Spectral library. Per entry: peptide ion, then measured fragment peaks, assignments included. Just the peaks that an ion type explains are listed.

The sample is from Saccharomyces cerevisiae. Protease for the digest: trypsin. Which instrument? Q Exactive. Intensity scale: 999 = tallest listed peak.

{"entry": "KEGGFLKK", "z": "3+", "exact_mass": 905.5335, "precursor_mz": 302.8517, "Mz": [84.045, 84.081, 86.097, 101.107, 102.055, 120.081, 129.102, 130.086, 147.113, 241.118, 242.185, 257.197, 258.146, 258.180, 275.207, 297.177, 325.203, 355.162, 372.187, 380.720, 388.290, 502.229, 519.256, 592.378, 649.396], "abundance": [42, 999, 359, 12, 53, 383, 340, 91, 128, 12, 73, 16, 12, 40, 100, 16, 16, 73, 18, 91, 67, 20, 12, 12, 15], "ann": ["imm. E-H2O", "imm. K-NH3", "imm. L/I", "a1", "imm. E", "imm. F", "y1-H2O", "y1-NH3", "y1", "b2-NH3", "internal LK", "y2-H2O", "b2", "y2-NH3", "y2", "prec-NH3^3+", "y6^2+", "b4-NH3", "b4", "b7^2+", "y3", "b5-NH3", "b5", "y5", "y6"]}
P(correct): 99%

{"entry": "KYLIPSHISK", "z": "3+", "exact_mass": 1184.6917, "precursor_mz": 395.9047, "Mz": [84.081, 86.097, 101.108, 110.071, 129.102, 130.086, 136.075, 147.112, 234.145, 275.139, 277.153, 292.164, 322.150, 334.691, 338.182, 347.228, 405.248, 435.237, 484.290, 522.264, 571.318, 650.360, 668.371, 781.456], "abundance": [818, 999, 24, 140, 474, 121, 225, 216, 56, 21, 131, 22, 56, 58, 51, 24, 74, 77, 32, 27, 26, 26, 248, 31], "ann": ["imm. K-NH3", "imm. L/I", "a1", "imm. H", "y1-H2O", "y1-NH3", "imm. Y", "y1", "y2", "b2-NH3", "y5-H2O^2+", "b2", "internal PSH", "y6^2+", "internal SHI", "y3", "b3", "internal IPSH", "y4", "internal PSHIS", "y5", "y6-H2O", "y6", "y7"]}
P(correct): 99%

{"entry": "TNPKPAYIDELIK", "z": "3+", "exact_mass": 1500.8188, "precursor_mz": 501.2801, "Mz": [129.102, 130.086, 136.075, 147.112, 188.102, 198.086, 199.070, 216.098, 260.197, 332.159, 358.161, 373.281, 424.217, 471.243, 531.295, 557.304, 560.272, 592.312, 617.349, 730.432, 755.373, 893.491, 964.526, 1061.584], "abundance": [999, 169, 467, 210, 41, 27, 82, 313, 121, 126, 182, 31, 41, 70, 90, 96, 37, 60, 407, 228, 36, 109, 73, 589], "ann": ["y1-H2O", "y1-NH3", "imm. Y", "y1", "a2", "b2-H2O", "b2-NH3", "b2", "y2", "internal PAY", "internal IDE", "y3", "b4-NH3", "internal IDEL", "y9^2+", "internal PKPAY", "internal PAYID", "b6-NH3", "y5", "y6", "b7-NH3", "y7", "y8", "y9"]}
P(correct): 99%

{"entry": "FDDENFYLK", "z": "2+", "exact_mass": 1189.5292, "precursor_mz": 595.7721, "Mz": [84.081, 86.097, 102.055, 120.081, 129.102, 130.086, 136.075, 147.112, 235.107, 245.074, 260.197, 263.102, 277.154, 359.118, 378.128, 423.261, 425.182, 506.188, 570.323, 621.214, 684.369, 813.412, 928.437, 1043.461], "abundance": [81, 204, 14, 999, 89, 64, 69, 91, 127, 18, 71, 86, 14, 46, 36, 95, 20, 55, 38, 41, 52, 19, 141, 134], "ann": ["imm. K-NH3", "imm. L/I", "imm. E", "imm. F", "y1-H2O", "y1-NH3", "imm. Y", "y1", "a2", "internal DE", "y2", "b2", "y4-NH3^2+", "internal DEN", "b3", "y3", "internal NFY", "internal DENF", "y4", "b5", "y5", "y6", "y7", "y8"]}
P(correct): 99%

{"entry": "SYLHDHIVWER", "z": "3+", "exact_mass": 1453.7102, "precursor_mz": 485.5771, "Mz": [110.071, 136.075, 159.091, 175.119, 223.107, 223.153, 251.102, 251.149, 253.092, 304.160, 366.178, 377.168, 390.148, 414.212, 420.227, 473.215, 490.239, 503.234, 537.265, 546.270, 589.308, 602.816, 702.391, 725.334, 735.313, 753.330, 839.449, 954.478], "abundance": [287, 254, 20, 228, 999, 79, 137, 168, 236, 43, 112, 22, 20, 19, 24, 23, 380, 69, 37, 359, 531, 95, 182, 97, 22, 155, 315, 258], "ann": ["imm. H", "imm. Y", "imm. W", "y1", "a2", "internal LH-CO", "b2", "internal LH", "internal HD", "y2", "internal LHD", "b6^2+", "internal HDH", "internal YLH", "y6^2+", "y3-NH3", "y3", "internal LHDH", "y8-H2O^2+", "y8^2+", "y4", "y9^2+", "y5", "a6", "b6-H2O", "b6", "y6", "y7"]}
P(correct): 99%

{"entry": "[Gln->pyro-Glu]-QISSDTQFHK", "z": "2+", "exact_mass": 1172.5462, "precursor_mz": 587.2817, "Mz": [84.045, 84.081, 86.097, 110.071, 129.102, 130.086, 147.076, 147.113, 175.071, 197.128, 284.170, 312.155, 388.184, 431.239, 475.221, 660.344, 775.366, 862.405, 949.429], "abundance": [137, 589, 937, 444, 573, 163, 208, 430, 190, 999, 195, 225, 154, 161, 195, 453, 504, 257, 260], "ann": ["a1", "imm. K-NH3", "imm. L/I", "imm. H", "y1-H2O", "y1-NH3", "internal SS-CO", "y1", "internal SS", "a2", "y2", "b3", "y6^2+", "y3", "y8^2+", "y5", "y6", "y7", "y8"]}
P(correct): 99%